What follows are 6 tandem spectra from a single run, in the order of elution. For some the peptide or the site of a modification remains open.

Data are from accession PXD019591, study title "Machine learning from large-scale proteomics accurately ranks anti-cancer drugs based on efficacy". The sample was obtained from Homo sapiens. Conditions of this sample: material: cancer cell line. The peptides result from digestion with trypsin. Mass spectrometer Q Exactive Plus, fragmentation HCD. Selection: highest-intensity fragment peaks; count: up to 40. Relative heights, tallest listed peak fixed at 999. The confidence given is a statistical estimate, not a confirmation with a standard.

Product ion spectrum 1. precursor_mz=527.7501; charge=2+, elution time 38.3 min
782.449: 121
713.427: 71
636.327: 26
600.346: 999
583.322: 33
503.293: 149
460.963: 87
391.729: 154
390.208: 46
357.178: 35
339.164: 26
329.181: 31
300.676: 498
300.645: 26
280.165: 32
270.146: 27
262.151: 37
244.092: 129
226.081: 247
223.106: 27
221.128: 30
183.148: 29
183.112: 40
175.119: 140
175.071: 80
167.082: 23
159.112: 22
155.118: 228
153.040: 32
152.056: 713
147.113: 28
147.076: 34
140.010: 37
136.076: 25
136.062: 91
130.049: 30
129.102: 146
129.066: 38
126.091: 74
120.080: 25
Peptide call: SSS(+79.97)LPLQSR
Posterior probability: 0.99
PTMs: phosphorylation on S3
Explained peaks: y1 (175.119), y2 (262.151), y3 (390.208), y4 (503.293), y5 (600.346), y5 2+ (300.676), y6 (713.427), b2 (175.071), y5-NH3 (583.322), y7-H3PO4 (782.449), y7-H3PO4 2+ (391.729), b3-H3PO4 (244.092), b4-H3PO4 (357.178), a2 (147.076), internal LQS (329.181)

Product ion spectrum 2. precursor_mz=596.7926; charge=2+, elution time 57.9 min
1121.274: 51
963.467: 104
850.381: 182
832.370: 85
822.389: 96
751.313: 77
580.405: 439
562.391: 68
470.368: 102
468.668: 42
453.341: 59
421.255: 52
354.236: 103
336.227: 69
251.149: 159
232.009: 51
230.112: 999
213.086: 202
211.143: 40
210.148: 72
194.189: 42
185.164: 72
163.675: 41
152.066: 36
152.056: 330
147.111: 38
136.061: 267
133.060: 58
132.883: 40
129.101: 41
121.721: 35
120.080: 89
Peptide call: HLGIY(+79.97)SVLPN
Posterior probability: 0.95
PTMs: phosphorylation on Y5
Explained peaks: y1 (133.060), y2 (230.112), b2 (251.149), b4 (421.255), b6 (751.313), b7 (850.381), b8 (963.467), y2-NH3 (213.086), b7-H2O (832.370), a7 (822.389), internal LP (211.143)

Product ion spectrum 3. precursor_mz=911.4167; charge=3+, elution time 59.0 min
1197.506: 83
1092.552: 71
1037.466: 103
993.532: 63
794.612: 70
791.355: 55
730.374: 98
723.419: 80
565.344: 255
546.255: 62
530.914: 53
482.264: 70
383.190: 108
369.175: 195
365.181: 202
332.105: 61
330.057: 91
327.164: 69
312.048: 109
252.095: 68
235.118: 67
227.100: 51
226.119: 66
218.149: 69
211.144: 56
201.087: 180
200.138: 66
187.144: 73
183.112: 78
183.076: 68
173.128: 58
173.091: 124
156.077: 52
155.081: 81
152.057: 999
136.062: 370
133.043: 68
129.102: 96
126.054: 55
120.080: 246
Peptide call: EALSVVSEDQSLFEC(+57.02)AY(+79.97)GTPHLAK selected as M+1
Posterior probability: 0.75
Competing matches: EALSVVSEDQSLFEC(+57.02)AYGT(+79.97)PHLAK selected as M+1 [0.10]
Same sequence; the site is what is uncertain.
Explained peaks (first sequence): y2 (218.149), y5 (565.344), y7 (723.419), y9 (1037.466), y10 (1197.506), b2 (201.087), y1-H2O (129.102), y2-H2O (200.138), b2-H2O (183.076), b4-H2O (383.190), b5-H2O (482.264), a2 (173.091), internal SED (332.105), imm. F (120.080), imm. C(cam) (133.043)

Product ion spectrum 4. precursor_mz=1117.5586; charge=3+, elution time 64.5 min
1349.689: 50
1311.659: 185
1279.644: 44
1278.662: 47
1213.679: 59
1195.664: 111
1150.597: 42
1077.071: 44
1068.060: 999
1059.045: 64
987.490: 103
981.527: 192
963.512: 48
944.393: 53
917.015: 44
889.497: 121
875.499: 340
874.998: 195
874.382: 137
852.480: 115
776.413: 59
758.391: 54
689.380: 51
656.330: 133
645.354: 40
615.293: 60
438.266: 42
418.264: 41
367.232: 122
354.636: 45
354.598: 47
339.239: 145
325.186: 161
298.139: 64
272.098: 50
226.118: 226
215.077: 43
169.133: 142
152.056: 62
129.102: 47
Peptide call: LGPVPSSTIEPAEAQSASSDLPQVLSTS(+79.97)TGLTK selected as M+2
Posterior probability: 0.45
Competing matches: LGPVPSSTIEPAEAQSASSDLPQVLST(+79.97)STGLTK selected as M+2 [0.20]; LGPVPSSTIEPAEAQSASSDLPQVLSTST(+79.97)GLTK selected as M+2 [0.15]
Same sequence; the site is what is uncertain.
Explained peaks (first sequence): y4 (418.264), y8 (874.382), y9 (987.490), y12 (1311.659), y12 2+ (656.330), b4 (367.232), b9 (852.480), b10 (981.527), b13 (1278.662), b14 (1349.689), y1-H2O (129.102), y7-H3PO4 (689.380), y8-H3PO4 (776.413), y9-H3PO4 (889.497), y12-H3PO4 (1213.679), b10-H2O (963.512), a4 (339.239), internal EPA (298.139), internal PQV (325.186), internal PSSTIE (615.293)

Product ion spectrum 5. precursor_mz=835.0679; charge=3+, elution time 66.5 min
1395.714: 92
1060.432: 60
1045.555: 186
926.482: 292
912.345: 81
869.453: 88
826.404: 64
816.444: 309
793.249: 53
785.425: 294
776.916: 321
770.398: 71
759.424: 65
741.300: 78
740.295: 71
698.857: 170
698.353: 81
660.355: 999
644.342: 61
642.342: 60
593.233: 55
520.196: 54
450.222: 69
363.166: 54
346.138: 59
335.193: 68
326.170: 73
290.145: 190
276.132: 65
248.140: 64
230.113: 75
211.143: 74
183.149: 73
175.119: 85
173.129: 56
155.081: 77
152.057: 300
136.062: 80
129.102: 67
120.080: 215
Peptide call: QFSPTMS(+79.97)PTLSSITQGVPLDTSK selected as M+1
Posterior probability: 0.60
Competing matches: QFSPTMSPTLS(+79.97)SITQGVPLDTSK selected as M+1 [0.10]; QFSPTMSPTLSS(+79.97)ITQGVPLDTSK selected as M+1 [0.10]; QFSPT(+79.97)MSPTLSSITQGVPLDTSK selected as M+1 [0.05]
Same sequence; the site is what is uncertain.
Explained peaks (first sequence): y3 (335.193), y4 (450.222), y6 (660.355), y7 (759.424), y8 (816.444), y10 (1045.555), b2 (276.132), b3 (363.166), y1-H2O (129.102), y6-H2O (642.342), y9-H2O (926.482), b3-NH3 (346.138), a2 (248.140), internal PL-CO (183.149), internal PL (211.143), internal TQ (230.113), internal PLD (326.170), imm. F (120.080)

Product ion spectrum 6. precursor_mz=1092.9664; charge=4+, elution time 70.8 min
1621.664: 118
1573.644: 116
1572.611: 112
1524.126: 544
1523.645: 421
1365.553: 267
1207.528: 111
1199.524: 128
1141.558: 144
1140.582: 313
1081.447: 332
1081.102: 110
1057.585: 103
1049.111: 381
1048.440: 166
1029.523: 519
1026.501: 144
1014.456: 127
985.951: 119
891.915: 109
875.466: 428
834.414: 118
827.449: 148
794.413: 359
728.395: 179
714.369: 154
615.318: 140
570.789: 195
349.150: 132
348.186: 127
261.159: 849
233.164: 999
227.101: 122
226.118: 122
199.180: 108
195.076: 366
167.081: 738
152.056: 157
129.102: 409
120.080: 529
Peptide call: unknown